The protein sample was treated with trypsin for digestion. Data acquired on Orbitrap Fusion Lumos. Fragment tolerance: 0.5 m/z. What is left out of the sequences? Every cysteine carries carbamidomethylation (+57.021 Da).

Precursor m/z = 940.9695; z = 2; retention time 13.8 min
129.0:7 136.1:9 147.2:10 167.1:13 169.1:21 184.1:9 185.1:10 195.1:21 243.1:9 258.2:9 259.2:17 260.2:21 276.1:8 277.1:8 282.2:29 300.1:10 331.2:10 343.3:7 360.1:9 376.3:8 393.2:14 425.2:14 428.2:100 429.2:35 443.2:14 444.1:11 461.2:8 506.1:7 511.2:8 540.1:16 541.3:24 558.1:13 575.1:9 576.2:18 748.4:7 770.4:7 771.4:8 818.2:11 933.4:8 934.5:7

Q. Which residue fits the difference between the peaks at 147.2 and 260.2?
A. The residue matching the gap of 113.0 is leucine or isoleucine (L/I), residue mass 113.1.

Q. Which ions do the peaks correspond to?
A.
129.0: y(1)-H2O
136.1: imm(Y)
147.2: y(1)
243.1: y(2)-NH3
258.2: b(2)-H2O
259.2: b(2)-NH3
260.2: y(2)
276.1: b(2)
331.2: y(3)
360.1: b(3)-NH3
428.2: y(4)
429.2: y(4) iso1
461.2: b(4)-NH3
541.3: y(5)
575.1: b(5)-H2O
576.2: b(5)-NH3
770.4: y(7)
818.2: b(7)-NH3
933.4: y(8)

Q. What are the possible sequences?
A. QM[Oxidation]TTDLEIYNDLPALK (confidence 0.99)

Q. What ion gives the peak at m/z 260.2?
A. Identity of m/z 260.2: y(2) - the last 2 residues (LK), charge 1+.

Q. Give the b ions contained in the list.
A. b2.

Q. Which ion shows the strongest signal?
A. m/z 428.2, ion y(4), the last 4 residues (PALK), charge 1+.